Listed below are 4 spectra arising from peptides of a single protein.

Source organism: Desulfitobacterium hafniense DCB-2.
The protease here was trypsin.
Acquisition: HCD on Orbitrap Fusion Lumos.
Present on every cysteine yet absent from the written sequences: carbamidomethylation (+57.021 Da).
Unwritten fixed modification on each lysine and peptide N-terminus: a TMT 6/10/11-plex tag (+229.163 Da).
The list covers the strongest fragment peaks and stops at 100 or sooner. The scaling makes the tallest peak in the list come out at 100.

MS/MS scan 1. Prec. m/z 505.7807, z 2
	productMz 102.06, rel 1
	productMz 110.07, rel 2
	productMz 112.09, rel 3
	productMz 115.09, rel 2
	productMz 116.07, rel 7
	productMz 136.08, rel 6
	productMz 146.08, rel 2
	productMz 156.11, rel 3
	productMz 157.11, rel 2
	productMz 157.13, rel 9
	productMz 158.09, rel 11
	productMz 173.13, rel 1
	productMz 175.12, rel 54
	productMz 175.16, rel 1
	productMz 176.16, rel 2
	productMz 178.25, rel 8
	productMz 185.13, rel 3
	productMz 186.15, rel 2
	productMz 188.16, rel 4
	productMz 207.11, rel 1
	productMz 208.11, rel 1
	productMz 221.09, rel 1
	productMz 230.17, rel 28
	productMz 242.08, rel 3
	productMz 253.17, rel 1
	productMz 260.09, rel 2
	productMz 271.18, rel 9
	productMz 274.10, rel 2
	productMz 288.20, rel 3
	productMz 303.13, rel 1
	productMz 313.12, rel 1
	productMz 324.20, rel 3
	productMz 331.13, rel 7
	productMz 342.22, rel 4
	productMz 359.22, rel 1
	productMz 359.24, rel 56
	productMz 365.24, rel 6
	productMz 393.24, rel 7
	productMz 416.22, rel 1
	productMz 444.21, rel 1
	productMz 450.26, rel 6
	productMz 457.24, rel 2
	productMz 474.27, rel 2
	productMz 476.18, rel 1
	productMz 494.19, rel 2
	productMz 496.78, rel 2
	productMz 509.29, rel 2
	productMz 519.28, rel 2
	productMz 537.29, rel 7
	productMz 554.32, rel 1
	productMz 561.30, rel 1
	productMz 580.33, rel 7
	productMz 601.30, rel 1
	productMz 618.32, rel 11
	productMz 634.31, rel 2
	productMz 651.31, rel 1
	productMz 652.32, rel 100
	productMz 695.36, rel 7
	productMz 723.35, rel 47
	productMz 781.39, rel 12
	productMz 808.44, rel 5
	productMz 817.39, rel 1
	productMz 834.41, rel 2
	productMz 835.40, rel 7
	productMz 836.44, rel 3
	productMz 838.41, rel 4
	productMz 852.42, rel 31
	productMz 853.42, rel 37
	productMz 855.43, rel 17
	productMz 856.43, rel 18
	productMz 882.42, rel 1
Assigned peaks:
175.12	y1
288.20	y2
359.24	y3
474.27	y4
561.30	y5
618.32	y6
393.24	b1
450.26	b2
537.29	b3
652.32	b4
723.35	b5
836.44	b6
157.11	y1-H2O
158.09	y1-NH3
271.18	y2-NH3
342.22	y3-NH3
457.24	y4-NH3
601.30	y6-NH3
519.28	b3-H2O
634.31	b4-H2O
365.24	a1
509.29	a3
695.36	a5
808.44	a6
496.78	precursor-H2O++
157.13	int AI-CO
185.13	int AI
242.08	int GSD-H2O
260.09	int GSD
274.10	int SDA
331.13	int GSDA
112.09	immonium R-NH3
136.08	immonium Y
230.17	tag ion
Putative peptide: YGSDAIR, almost certain

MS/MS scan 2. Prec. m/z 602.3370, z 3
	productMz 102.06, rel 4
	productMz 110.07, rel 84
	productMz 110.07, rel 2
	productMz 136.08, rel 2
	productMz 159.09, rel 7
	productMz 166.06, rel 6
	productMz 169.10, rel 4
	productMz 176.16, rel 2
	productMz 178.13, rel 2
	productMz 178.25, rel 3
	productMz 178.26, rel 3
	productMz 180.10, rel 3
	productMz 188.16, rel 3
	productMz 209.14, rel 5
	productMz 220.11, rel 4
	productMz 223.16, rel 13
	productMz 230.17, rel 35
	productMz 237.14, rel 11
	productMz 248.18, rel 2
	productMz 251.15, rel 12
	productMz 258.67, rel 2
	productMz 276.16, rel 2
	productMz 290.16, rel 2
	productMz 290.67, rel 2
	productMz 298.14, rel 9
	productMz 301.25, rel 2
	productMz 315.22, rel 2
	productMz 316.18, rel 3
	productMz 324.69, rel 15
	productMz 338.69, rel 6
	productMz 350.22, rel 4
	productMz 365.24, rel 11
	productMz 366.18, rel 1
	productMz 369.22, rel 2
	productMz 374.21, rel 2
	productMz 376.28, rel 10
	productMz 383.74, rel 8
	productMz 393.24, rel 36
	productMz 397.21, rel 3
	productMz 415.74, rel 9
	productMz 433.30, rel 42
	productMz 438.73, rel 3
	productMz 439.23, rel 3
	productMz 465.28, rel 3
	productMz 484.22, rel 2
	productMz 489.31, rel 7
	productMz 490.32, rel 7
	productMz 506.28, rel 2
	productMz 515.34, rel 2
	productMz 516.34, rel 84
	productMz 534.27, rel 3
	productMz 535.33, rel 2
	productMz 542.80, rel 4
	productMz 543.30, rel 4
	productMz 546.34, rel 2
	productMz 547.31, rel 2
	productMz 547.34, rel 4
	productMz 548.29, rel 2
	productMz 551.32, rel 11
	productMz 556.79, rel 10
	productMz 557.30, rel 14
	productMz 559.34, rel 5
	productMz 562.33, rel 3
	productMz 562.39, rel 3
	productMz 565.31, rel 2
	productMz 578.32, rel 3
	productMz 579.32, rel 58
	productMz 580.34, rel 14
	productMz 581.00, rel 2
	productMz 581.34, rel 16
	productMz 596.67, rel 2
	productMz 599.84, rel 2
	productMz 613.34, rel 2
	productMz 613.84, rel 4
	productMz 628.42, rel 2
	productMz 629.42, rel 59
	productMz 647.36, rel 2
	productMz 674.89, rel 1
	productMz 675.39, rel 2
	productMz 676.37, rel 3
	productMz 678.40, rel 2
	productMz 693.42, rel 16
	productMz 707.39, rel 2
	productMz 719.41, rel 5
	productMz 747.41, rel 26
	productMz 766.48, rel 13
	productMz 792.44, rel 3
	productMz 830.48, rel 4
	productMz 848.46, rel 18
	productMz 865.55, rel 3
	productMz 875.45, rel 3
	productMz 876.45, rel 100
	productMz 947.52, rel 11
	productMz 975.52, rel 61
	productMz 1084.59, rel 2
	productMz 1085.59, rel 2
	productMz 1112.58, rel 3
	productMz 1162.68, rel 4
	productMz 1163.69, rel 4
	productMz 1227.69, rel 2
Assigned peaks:
376.28	y1
433.30	y2
580.34	y3
290.67	y3++
693.42	y4
830.48	y5
415.74	y5++
465.28	y6++
565.31	y8++
613.84	y9++
393.24	b1
579.32	b2
676.37	b3
747.41	b4
876.45	b5
975.52	b6
1112.58	b7
556.79	b7++
613.34	b8++
516.34	y3-CH4SO
562.33	y3-H2O
258.67	y3-CH4SO++
629.42	y4-CH4SO
766.48	y5-CH4SO
383.74	y5-CH4SO++
865.55	y6-CH4SO
1162.68	y9-CH4SO
365.24	a1
551.32	a2
719.41	a4
848.46	a5
947.52	a6
1084.59	a7
581.00	precursor-CH4SO+++
596.67	precursor-NH3+++
169.10	int PA
209.14	int VH-CO
223.16	int HL-CO
237.14	int VH
251.15	int HL
298.14	int PAE
350.22	int VHL
366.18	int EVH
397.21	int PAEV
484.22	int WPAE
534.27	int PAEVH
647.36	int PAEVHL
102.06	immonium E
110.07	immonium H
136.08	immonium Y
159.09	immonium W
230.17	tag ion
557.30	b7++ 13C
1085.59	a7 13C
1163.69	y9-CH4SO 13C
Putative peptide: YWPAEVHLM[+15.9949]GK, almost certain

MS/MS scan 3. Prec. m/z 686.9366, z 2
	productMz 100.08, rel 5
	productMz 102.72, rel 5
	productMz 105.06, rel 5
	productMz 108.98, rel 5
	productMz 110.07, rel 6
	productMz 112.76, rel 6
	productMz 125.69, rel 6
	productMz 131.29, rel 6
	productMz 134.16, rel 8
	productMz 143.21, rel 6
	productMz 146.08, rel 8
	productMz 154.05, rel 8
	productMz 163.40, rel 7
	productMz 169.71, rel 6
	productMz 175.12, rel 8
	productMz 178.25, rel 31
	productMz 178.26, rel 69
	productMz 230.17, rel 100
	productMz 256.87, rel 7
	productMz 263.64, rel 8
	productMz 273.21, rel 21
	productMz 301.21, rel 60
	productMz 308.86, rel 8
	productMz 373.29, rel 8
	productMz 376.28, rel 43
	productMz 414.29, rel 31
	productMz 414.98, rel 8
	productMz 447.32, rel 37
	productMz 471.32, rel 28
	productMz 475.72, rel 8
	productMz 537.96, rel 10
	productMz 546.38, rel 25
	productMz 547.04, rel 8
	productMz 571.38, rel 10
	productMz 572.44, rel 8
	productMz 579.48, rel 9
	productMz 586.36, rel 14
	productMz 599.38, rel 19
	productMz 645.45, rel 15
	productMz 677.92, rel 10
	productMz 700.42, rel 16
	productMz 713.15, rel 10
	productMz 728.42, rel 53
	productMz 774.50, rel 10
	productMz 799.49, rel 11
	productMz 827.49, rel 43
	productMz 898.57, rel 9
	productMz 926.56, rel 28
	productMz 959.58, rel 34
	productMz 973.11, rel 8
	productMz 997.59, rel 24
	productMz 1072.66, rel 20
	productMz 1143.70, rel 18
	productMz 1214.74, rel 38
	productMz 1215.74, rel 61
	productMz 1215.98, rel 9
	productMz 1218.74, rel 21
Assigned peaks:
376.28	y1
447.32	y2
546.38	y3
645.45	y4
774.50	y5
959.58	y7
1072.66	y8
301.21	b1
414.29	b2
471.32	b3
599.38	b4
728.42	b5
827.49	b6
926.56	b7
997.59	b8
273.21	a1
571.38	a4
700.42	a5
799.49	a6
677.92	precursor-H2O++
230.17	tag ion
Putative peptide: ALGQEVVAK, almost certain

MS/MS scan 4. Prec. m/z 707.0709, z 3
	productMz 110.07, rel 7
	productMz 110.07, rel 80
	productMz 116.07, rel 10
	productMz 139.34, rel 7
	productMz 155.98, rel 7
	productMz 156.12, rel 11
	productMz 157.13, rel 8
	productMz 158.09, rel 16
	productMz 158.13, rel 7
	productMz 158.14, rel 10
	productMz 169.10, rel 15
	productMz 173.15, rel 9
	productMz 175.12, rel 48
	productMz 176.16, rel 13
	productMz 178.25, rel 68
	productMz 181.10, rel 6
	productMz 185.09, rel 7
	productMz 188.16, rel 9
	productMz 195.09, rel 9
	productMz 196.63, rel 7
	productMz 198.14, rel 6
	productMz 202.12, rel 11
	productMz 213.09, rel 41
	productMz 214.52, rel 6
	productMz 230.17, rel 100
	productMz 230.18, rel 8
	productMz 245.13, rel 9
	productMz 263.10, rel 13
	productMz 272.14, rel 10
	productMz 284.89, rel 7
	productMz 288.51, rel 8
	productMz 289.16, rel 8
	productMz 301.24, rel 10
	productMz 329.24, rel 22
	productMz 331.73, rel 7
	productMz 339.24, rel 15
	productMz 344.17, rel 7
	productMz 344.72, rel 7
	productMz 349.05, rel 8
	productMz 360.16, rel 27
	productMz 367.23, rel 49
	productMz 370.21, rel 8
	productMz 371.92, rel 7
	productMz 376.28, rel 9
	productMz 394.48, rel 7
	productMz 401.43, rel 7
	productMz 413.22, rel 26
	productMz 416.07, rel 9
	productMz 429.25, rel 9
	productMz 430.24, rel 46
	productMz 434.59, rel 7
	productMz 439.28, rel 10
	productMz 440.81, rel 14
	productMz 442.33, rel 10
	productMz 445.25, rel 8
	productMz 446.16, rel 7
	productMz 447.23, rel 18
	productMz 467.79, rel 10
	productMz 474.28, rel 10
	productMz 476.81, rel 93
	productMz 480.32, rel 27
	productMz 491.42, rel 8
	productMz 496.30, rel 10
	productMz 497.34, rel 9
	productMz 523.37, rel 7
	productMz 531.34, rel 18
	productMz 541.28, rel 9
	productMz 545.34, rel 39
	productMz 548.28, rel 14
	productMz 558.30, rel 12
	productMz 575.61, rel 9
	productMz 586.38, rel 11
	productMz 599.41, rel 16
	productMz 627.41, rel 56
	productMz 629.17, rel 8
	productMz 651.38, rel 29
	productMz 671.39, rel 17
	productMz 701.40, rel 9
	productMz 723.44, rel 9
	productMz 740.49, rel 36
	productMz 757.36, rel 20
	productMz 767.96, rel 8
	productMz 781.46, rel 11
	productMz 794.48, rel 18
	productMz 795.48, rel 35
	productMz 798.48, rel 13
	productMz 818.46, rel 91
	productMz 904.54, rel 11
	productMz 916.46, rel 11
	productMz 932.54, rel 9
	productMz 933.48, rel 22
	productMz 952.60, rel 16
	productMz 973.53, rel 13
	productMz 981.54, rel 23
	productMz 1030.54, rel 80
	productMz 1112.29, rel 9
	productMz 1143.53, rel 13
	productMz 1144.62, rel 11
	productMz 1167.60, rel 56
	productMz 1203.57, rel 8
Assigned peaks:
175.12	y1
430.24	y4
558.30	y5
671.39	y6
818.46	y7
933.48	y8
1030.54	y9
1167.60	y10
367.23	b1
480.32	b2
952.60	b4
476.81	b4++
545.34	b5++
651.38	b7++
781.46	b9++
158.09	y1-NH3
245.13	y2-NH3
413.22	y4-NH3
541.28	y5-NH3
916.46	y8-NH3
339.24	a1
701.40	precursor-NH3+++
169.10	int PA
185.09	int PD-CO
213.09	int PD
263.10	int DF
360.16	int PDF
586.38	int IKD
723.44	int IKDH
110.07	immonium H
230.17	tag ion
Putative peptide: HIKDHPDFIQPASR, almost certain

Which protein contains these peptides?
Methionine--tRNA ligase (metG, B8FY31).

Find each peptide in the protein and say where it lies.
HIKDHPDFIQPASR (173-186), YWPAEVHLMGK (247-257), YGSDAIR (313-319), ALGQEVVAK (385-393).

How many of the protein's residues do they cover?
41 of 647 residues; coverage 6%.